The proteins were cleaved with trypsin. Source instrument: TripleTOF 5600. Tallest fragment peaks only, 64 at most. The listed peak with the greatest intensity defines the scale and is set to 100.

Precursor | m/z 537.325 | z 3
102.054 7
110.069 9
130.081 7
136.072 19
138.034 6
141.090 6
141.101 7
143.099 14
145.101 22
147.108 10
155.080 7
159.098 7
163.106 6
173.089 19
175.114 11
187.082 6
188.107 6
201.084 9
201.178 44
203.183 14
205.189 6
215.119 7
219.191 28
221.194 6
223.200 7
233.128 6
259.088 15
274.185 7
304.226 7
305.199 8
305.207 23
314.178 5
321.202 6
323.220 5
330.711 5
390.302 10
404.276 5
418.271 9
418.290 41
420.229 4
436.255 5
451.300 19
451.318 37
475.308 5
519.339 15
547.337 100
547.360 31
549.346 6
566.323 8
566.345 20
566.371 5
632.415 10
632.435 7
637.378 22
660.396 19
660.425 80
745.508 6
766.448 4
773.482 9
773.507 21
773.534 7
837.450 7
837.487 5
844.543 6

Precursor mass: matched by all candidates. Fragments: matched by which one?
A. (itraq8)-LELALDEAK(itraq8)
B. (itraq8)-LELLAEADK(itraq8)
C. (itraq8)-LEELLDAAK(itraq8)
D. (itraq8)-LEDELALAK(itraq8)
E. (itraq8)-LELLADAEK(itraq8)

Selected: B, (itraq8)-LELLAEADK(itraq8). Matching the b and y ions to the spectrum gives 5 for A, 9 for B, 3 for C, 3 for D and 7 for E.

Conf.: very high, 99%
Assignments: E immonium = 102.05 | a1 = 390.30 | b1 = 418.29 | y1 = 451.32 | a2 = 519.34 | b2 = 547.34 | y2 = 566.35 | a3 = 632.44 | y3 = 637.38 | b3 = 660.43 | a4 = 745.51 | b4 = 773.51 | y5 = 837.45 | b5 = 844.54